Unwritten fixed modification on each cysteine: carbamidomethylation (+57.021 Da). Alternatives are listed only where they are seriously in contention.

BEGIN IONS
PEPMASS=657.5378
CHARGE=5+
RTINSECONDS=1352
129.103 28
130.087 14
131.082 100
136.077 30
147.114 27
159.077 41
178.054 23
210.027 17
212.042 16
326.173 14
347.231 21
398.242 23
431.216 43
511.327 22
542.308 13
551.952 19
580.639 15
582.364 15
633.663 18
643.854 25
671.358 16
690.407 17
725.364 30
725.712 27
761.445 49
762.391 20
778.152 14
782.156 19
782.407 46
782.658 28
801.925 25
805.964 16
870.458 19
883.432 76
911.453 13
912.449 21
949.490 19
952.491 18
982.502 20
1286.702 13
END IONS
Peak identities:
147.114 y1 +K
347.231 y3 +SI
690.407 y6 +ETI
761.445 y7 +A
1286.702 y12
643.854 y12++
801.925 y16++
870.458 y17++ +H
580.639 y17+++
949.490 y19++ +SA
159.077 b2 +SA
542.308 b5 +NLR
883.432 b8 +PED
982.502 b9 +V
129.103 y1-H2O
130.087 y1-NH3
911.453 b17-H2O++
131.082 a2
431.216 internal-ETIS
136.077 imm. Y
Best match: SANLRPEDVQYISAHGTGTPANDKAETISIK (high)
Mods: none
Calculated mass: 3282.6480 Da
Mass error: +1.4 ppm
Matched intensity: 59%
Bonds covered: 12 of 30
Protein match: 3-oxoacyl-[acyl-carrier-protein] synthase 2 (fabF, Q1Q2X4)
Location: 282-312

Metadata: The biological source of the sample is Candidatus Kuenenia stuttgartensis. Proteins were digested with trypsin. Fragmentation was carried out by HCD, with Orbitrap Fusion as the instrument.